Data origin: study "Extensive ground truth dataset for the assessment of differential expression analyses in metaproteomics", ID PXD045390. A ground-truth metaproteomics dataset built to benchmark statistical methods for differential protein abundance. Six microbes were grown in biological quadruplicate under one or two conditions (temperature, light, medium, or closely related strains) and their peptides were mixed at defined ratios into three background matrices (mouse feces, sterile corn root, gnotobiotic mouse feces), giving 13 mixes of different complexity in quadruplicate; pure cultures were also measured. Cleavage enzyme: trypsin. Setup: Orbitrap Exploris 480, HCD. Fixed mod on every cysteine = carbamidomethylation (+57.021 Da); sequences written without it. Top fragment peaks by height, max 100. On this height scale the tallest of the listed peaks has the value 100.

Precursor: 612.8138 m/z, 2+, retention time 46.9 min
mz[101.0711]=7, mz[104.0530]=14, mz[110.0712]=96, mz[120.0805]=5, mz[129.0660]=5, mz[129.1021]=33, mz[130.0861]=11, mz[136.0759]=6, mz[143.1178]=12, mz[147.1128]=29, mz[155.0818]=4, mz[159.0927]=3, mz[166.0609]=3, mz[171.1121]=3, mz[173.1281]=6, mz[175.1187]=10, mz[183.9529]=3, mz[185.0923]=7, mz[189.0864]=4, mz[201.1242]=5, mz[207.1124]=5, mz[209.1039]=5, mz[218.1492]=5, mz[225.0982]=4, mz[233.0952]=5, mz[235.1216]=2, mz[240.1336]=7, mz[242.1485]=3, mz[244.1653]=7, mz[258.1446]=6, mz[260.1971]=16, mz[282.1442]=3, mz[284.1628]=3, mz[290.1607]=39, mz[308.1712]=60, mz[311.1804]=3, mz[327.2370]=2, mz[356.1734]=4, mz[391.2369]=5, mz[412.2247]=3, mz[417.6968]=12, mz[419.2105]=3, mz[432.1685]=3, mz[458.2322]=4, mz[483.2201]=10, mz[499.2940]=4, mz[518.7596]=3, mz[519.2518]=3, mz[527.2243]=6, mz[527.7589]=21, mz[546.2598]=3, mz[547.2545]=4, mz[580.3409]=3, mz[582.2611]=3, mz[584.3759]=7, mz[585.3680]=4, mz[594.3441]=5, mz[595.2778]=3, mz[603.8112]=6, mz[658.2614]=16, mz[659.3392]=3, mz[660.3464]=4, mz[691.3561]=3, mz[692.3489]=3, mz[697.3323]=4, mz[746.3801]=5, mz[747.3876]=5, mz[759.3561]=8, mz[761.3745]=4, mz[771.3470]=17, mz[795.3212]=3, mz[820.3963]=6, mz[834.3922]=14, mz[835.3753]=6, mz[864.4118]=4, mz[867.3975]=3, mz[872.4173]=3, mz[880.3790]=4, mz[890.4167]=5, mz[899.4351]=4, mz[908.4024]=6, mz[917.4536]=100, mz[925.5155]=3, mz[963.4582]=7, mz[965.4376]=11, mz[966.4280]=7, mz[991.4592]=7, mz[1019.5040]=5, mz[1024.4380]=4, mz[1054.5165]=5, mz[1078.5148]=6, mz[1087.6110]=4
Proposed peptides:
* GIHPEYHMIK | very strong
Modifications: none
Chemical formula: C56H85N15O14S
Monoisotopic mass: 1223.6121 Da
Error: +0.8 ppm
Matched intensity: 68%
Cleavages seen: 8 of 9
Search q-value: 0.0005
Protein match: Large ribosomal subunit protein bL31 (rpmE, Q1MC25)
Position in protein: 4-13
Neutral mass: 1223.613 Da
Interpreted peaks: 147.11: y1; 260.20: y2; 391.24: y3; 691.36: y5; 820.40: y6; 917.45: y7; 1054.52: y8; 527.76: y8²⁺; 171.11: b2; 308.17: b3; 697.33: b6; 834.39: b7; 417.70: b7²⁺; 965.44: b8; 483.22: b8²⁺; 1078.51: b9; 129.10: y1-H2O; 130.09: y1-NH3; 899.44: y7-H2O; 518.76: y8-H2O²⁺; 519.25: y8-NH3²⁺; 290.16: b3-H2O; 143.12: a2; 603.81: precursor-H2O²⁺; 432.17: internal-YHM; 527.22: internal-HPEY; 658.26: internal-PEYHM; 771.35: internal-PEYHMI; 104.05: imm(M); 110.07: imm(H); 136.08: imm(Y)